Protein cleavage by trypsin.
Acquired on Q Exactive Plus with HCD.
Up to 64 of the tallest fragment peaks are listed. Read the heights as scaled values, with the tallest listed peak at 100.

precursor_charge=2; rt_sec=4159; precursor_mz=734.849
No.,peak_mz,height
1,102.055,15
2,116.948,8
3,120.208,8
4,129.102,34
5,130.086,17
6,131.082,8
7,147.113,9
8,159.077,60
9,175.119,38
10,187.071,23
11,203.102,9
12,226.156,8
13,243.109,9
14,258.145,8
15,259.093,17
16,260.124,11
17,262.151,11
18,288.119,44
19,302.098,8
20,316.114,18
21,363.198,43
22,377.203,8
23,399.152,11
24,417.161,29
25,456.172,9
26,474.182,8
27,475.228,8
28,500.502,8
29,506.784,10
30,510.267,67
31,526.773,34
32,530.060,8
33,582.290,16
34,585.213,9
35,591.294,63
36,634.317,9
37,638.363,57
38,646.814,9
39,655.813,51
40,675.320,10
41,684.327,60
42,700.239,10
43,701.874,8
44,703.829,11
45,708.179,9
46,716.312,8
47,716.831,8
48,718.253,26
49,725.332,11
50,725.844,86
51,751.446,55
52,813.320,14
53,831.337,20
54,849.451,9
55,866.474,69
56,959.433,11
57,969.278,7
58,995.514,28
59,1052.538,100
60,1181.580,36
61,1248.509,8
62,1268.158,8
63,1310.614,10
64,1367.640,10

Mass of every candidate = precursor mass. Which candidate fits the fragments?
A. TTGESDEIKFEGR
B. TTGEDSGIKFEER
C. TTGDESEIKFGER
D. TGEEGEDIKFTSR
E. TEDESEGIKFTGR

The answer is D, TGEEGEDIKFTSR. Series b and y, matched ions: 5 for A, 5 for B, 5 for C, 23 for D and 3 for E.

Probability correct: 99%
Fragment matches: y1 +R = 175.119; y2 +S = 262.151; y3 +T = 363.198; y4 +F = 510.267; y5 +K = 638.363; y6 +I = 751.446; y7 +D = 866.474; y8 +E = 995.514; y9 +G = 1052.538; y9^2 = 526.773; y10 +E = 1181.580; y10^2 = 591.294; y11 +E = 1310.614; y11^2 = 655.813; y12 +G = 1367.640; y12^2 = 684.327; b2 +TG = 159.077; b3 +E = 288.119; b4 +E = 417.161; b5 +G = 474.182; b7 +ED = 718.253; b8 +I = 831.337; b9 +K = 959.433; y7-NH3 = 849.451; y10-H2O^2 = 582.290; y11-H2O^2 = 646.814; y12-H2O^2 = 675.320; b4-H2O = 399.152; b5-H2O = 456.172; b6-H2O = 585.213; b7-H2O = 700.239; b8-H2O = 813.320; a2 = 131.082; a3 = 260.124; parent-H2O^2 = 725.844; internal GE = 187.071; internal EE = 259.093; internal GED = 302.098; internal GEE = 316.114; E immonium = 102.055